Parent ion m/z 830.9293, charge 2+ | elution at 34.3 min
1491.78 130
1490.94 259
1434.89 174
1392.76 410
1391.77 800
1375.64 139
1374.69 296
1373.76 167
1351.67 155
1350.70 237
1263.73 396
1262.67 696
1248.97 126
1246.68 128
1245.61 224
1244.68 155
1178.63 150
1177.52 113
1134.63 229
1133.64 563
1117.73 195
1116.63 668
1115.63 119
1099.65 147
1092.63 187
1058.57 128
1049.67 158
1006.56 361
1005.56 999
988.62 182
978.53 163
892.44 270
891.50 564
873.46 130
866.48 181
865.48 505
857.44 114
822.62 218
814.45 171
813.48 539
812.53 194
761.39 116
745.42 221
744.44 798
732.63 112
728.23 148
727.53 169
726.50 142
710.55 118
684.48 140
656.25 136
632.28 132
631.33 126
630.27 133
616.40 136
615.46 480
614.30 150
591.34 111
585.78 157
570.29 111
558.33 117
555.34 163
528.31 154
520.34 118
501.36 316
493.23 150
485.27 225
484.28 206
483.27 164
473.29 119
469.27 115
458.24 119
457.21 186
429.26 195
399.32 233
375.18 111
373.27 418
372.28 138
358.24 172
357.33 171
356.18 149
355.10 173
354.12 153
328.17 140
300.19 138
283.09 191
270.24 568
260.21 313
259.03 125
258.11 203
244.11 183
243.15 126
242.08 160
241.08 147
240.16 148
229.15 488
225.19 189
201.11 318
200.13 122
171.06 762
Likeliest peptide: AVVEEQNFENQLLK
Estimated probability: 0.99
Other possibilities: none found
Molecular formula: C73H117N19O25 | Calculated mass: 1659.8468 Da | Error: -1.7 ppm | Share of listed intensity explained: 50% | Bond coverage: 11 of 13
Identified fragments:
b(2)	171.06
y(2)	260.21
b(3)	270.24
y(3)	373.27
b(4)	399.32
y(4)	501.36
b(5)	528.31
y(5)	615.46
y(5) 13C	616.40
b(6)	656.25
y(6)	744.44
y(6) 13C	745.42
y(7)-H2O	873.46
y(7)	891.50
y(7) 13C	892.44
y(8)	1005.56
y(8) 13C	1006.56
y(9)-H2O	1115.63
y(9)-NH3	1116.63
y(9)-NH3 13C	1117.73
y(9)	1133.64
y(9) 13C	1134.63
y(10)-H2O	1244.68
y(10)-NH3	1245.61
y(10)-NH3 13C	1246.68
y(10)	1262.67
y(10) 13C	1263.73
y(11)-NH3	1374.69
y(11)-NH3 13C	1375.64
y(11)	1391.77
y(11) 13C	1392.76

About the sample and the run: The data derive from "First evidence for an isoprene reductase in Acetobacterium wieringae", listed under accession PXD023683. Sample conditions: organism: enrichment culture (Acetobacterium wieringae and Comamonas sp.); material: cells; medium: H2/bicarbonate minimal medium; treatment: no isoprene; time: 10 days. Cleavage enzyme: trypsin. The spectra come from Orbitrap Fusion Lumos, and fragmentation was by HCD. MS2 resolution: low (0.5 m/z tolerance).